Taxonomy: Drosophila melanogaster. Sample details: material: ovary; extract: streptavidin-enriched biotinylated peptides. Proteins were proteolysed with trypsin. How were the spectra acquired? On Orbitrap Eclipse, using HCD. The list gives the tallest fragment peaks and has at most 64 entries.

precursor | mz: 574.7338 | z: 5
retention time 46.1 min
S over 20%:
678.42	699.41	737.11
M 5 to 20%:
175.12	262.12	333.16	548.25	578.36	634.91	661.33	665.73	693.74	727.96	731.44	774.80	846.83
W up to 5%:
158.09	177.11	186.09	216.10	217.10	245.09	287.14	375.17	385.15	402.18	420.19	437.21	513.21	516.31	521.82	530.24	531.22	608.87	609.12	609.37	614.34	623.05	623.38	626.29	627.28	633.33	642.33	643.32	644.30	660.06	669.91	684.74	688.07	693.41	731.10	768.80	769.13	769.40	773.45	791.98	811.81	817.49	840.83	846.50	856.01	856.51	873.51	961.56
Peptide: FNASQLITQRQQVSLLIRKELVER, 0.99
Mods: none
Mass error: +1.0 ppm
Bond coverage: 18 of 23
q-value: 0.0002
Protein match: Prohibitin (Phb2, A8DYI6)
Location: 149-172
Species: Drosophila melanogaster
Order not fixed by the main ion series: F1-N2, I17-R18, K19-E20, L21-E23
What each peak is: y17(3+) at 699.41; y18(3+) at 737.11; y11(2+) at 678.42; y19(3+) at 774.80; y16(3+) at 665.73; b2 at 262.12; b6 at 661.33; y10(2+) at 634.91; b5 at 548.25; y9(2+) at 578.36; y21(3+) iso1 at 846.83; y1 at 175.12; b3 at 333.16; y12(2+) at 727.96; b6-NH3 at 644.30; b5-H2O at 530.24; y20(3+) at 817.49; y15(3+) iso1 at 623.38; y8(2+) at 521.82; b6-H2O at 643.32; b2-NH3 at 245.09; y21(3+) at 846.50; y15(3+) at 623.05; internal-SQ at 216.10; b4-H2O at 402.18; y1-NH3 at 158.09; b5-NH3 at 531.22; y14(2+) iso1 at 856.51; internal-NA at 186.09; b4 at 420.19; y13(2+) at 791.98; a6 at 633.33; y2-NH3 at 287.14; y11-NH3(2+) at 669.91; y4 at 516.31; y14(2+) at 856.01; y6 at 773.45